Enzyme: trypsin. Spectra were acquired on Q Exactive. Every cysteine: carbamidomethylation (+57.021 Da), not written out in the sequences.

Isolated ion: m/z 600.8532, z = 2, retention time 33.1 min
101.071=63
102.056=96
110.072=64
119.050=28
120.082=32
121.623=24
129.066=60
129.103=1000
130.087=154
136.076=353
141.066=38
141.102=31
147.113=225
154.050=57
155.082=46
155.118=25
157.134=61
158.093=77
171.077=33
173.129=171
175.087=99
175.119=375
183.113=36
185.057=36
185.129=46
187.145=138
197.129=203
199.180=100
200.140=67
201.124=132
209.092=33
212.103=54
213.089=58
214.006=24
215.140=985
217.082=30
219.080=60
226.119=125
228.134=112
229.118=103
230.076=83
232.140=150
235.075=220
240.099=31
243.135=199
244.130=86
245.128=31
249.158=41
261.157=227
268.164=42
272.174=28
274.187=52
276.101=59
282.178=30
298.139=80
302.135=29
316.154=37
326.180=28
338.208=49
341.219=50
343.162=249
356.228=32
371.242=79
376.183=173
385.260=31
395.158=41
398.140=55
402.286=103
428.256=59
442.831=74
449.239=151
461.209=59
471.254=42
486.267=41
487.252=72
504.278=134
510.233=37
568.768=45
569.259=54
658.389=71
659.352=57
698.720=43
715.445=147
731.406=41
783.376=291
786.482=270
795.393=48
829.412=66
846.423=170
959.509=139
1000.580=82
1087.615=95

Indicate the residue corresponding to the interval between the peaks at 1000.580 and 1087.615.
Subtraction gives 87.035, which matches the residue mass of serine (S) (87.032).

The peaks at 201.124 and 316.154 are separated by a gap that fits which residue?
Spacing 115.030 -> aspartate (D), residue mass 115.027.

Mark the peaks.
147.113 (y1+ +K), 402.286 (y3+ +VR), 715.445 (y6+ +LAE), 786.482 (y7+ +A), 1000.580 (y9+ +DV), 1087.615 (y10+ +S), 201.124 (b2+ +IS), 316.154 (b3+ +D), 129.103 (y1-H2O+), 130.087 (y1-NH3+), 385.260 (y3-NH3+), 183.113 (b2-H2O+), 298.139 (b3-H2O+), 173.129 (a2+), 102.056 (Imm-E)

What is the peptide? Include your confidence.
ISDVALAEVRK
Assignment confidence: 0.99
Runners-up: none in contention

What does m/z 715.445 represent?
The peak at m/z 715.445 is y6+: the last 6 residues (LAEVRK), charge 1+.

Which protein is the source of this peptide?
DNA topoisomerase 1 (topA, A0AA87NPK7, Treponema medium), residues 316 to 326.